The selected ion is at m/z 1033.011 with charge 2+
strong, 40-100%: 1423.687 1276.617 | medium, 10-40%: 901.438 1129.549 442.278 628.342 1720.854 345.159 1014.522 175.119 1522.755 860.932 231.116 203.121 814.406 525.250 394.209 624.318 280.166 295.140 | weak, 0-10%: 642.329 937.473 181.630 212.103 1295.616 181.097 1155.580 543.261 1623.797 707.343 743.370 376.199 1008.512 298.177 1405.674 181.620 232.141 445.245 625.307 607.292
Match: MVNPTVFFDISADGEPLGR
Assignment confidence: 0.99
Other possibilities: nothing close
Chemical formula: C92H141N23O29S | Calculated monoisotopic mass: 2063.9986 Da | Explained intensity: 87% | Bond coverage: 15 of 18 | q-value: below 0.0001 | Measured neutral mass: 2064.007 Da | Stretches of unproven order: M1-V2, G14-E15, P16-L17
Fragment matches: 175.119 [y1], 203.121 [a2], 212.103 [int(NP)], 231.116 [b2], 232.141 [y2], 280.166 [int(PTV-H2O)], 298.177 [int(PTV)], 345.159 [b3], 442.278 [y4], 445.245 [int(PTVF)], 525.250 [b5-H2O], 543.261 [b5], 624.318 [b6-H2O], 625.307 [b6-NH3], 628.342 [y6], 642.329 [b6], 707.343 [int(PTVFFD)], 743.370 [y7], 814.406 [y8], 860.932 [y16^2], 901.438 [y9], 1014.522 [y10], 1129.549 [y11], 1276.617 [y12], 1405.674 [y13-H2O], 1423.687 [y13], 1522.755 [y14], 1623.797 [y15], 1720.854 [y16]

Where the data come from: The biological source of the sample is Cricetulus griseus. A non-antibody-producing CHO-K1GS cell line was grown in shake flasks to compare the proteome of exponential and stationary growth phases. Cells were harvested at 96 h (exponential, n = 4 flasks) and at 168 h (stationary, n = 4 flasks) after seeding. The sample: strain: CHO-K1GS (non-antibody producing); material: cell pellet; medium: CD FortiCHO with 4 mM L-glutamine; treatment: cycloheximide before harvest; dose: 100 µg/ml for 5 min; time: 96 h (exponential phase). The proteins had been digested by trypsin. Precursors were fragmented using HCD; instrument: Orbitrap Eclipse.